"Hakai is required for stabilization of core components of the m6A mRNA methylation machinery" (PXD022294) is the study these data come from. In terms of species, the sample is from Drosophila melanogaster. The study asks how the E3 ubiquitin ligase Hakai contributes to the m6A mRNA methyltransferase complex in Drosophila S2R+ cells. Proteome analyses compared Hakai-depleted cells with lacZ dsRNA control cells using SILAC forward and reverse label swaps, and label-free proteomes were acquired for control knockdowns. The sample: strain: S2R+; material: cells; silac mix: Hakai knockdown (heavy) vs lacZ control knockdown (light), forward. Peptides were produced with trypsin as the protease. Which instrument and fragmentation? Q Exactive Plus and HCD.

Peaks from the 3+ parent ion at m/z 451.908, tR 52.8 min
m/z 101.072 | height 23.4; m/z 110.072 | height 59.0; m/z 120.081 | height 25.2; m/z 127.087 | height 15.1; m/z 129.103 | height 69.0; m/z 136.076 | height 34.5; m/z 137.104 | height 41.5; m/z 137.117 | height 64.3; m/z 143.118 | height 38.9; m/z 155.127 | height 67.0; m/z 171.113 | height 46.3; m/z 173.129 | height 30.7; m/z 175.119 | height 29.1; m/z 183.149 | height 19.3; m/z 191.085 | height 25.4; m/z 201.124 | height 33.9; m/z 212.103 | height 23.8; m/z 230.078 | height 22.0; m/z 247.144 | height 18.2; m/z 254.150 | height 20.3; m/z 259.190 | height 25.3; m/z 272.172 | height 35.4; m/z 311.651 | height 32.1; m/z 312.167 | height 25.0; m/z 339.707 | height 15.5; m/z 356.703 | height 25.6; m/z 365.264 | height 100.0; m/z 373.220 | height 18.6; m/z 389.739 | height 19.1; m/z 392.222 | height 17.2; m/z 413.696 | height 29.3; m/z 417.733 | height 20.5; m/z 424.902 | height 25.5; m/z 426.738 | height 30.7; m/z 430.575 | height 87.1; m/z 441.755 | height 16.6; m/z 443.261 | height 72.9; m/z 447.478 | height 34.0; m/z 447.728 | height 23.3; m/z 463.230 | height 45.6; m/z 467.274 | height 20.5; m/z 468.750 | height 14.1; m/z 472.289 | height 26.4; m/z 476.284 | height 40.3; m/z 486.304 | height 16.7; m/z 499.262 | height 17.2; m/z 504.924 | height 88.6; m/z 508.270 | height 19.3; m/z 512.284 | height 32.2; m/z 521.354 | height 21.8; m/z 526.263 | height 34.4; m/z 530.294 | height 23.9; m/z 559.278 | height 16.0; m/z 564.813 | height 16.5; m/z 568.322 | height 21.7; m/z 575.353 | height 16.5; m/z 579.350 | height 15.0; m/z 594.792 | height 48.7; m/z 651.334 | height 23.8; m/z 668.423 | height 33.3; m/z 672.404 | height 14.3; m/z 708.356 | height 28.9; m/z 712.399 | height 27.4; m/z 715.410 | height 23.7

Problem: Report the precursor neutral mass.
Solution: From (m/z − 1.00728) × 3 we get 1352.702 Da.

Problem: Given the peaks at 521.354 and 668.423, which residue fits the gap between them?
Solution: A residue mass of 147.068, that of phenylalanine (F), matches the observed gap of 147.069.

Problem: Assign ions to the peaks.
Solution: 155.127 is y1 +K(+8.01) | 365.264 is y3 +PL | 521.354 is y5 +GV | 668.423 is y6 +F | 467.274 is y8(2+) +HQ | 568.322 is y10(2+) +TT | 137.117 is y1-18 | 191.085 is a2 | 430.575 is precursor-64(3+) | 101.072 is imm(Q) | 110.072 is imm(H) | 120.081 is imm(F)

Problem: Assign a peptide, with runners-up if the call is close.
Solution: M(+15.99)ATTHQFGVPLK(+8.01)
Certainty: near certain, 99%